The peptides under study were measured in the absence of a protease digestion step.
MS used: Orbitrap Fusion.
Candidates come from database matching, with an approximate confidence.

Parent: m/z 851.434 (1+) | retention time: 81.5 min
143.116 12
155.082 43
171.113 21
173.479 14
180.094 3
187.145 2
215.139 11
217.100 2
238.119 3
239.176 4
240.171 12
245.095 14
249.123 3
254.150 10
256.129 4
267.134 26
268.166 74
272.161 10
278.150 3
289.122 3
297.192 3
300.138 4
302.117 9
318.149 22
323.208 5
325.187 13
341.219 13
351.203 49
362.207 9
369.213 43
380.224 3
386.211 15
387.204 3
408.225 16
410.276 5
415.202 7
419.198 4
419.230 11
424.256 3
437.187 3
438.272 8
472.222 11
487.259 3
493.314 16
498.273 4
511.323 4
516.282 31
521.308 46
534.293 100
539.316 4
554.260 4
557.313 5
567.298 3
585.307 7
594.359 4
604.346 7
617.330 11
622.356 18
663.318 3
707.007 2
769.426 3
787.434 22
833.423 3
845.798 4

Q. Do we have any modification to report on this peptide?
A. Yes, it is modified: oxidation on M3.

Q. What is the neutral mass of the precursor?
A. 850.427 Da [(m/z − 1.00728) × 1].

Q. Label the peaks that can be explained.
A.
267.134: y(2)+ +TF
534.293: y(5)+ +PGL
171.113: b(2)+ +GL
318.149: b(3)+ +M[+15.9949]
415.202: b(4)+ +P
472.222: b(5)+ +G
585.307: b(6)+ +L
249.123: y(2)-H2O+
362.207: y(3)-H2O+
419.230: y(4)-H2O+
516.282: y(5)-H2O+
617.330: y(6)-CH4SO+
663.318: y(6)-H2O+
254.150: b(3)-CH4SO+
351.203: b(4)-CH4SO+
408.225: b(5)-CH4SO+
521.308: b(6)-CH4SO+
567.298: b(6)-H2O+
622.356: b(7)-CH4SO+
143.116: a(2)+
387.204: a(4)+
557.313: a(6)+
787.434: parent-CH4SO+
833.423: parent-H2O+
268.166: PGL internal
272.161: GLT internal
302.117: M[+15.9949]PG internal
369.213: PGLT internal

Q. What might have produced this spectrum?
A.
1) GLM[+15.9949]PGLTF (0.99)

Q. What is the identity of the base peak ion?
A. The ion observed at m/z 534.293 is y(5)+. It represents the last 5 residues (PGLTF), charge 1+.